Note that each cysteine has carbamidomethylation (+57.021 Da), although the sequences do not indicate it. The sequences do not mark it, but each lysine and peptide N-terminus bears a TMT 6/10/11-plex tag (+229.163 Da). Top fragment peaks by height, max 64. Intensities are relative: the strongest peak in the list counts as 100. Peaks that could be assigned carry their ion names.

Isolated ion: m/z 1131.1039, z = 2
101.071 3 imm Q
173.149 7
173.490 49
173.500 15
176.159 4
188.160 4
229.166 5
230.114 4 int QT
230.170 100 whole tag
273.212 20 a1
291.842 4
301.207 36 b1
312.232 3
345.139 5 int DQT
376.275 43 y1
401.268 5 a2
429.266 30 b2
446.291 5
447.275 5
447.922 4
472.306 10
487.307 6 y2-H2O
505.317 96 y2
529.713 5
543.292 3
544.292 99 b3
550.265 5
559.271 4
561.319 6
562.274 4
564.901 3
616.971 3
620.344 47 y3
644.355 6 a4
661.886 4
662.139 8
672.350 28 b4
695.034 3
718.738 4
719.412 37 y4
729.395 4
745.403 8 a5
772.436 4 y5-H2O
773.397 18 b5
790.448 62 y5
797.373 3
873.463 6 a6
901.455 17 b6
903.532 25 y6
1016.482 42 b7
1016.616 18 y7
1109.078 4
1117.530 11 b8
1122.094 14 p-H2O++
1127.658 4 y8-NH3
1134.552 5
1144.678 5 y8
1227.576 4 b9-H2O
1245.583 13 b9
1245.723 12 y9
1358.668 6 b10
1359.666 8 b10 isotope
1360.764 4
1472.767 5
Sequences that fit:
1. AQDQTQDTQLIAVDEK (99%)
Elemental formula: C90[13C]8H163N23[15N]2O35
Calculated mass: 2260.1953 Da
Precursor error: -0.9 ppm
Share of listed intensity explained: 81%
Bond coverage: 15 of 15
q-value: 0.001
Cleavage: one end was not made by the enzyme
Order not fixed by the main ion series: none

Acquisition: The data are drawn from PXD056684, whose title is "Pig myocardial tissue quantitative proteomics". This sample is of Sus scrofa domesticus origin. Sample details: strain: Large White; material: myocardial tissue. Peptides were generated by digestion with trypsin. Which instrument and fragmentation? Orbitrap Fusion and HCD.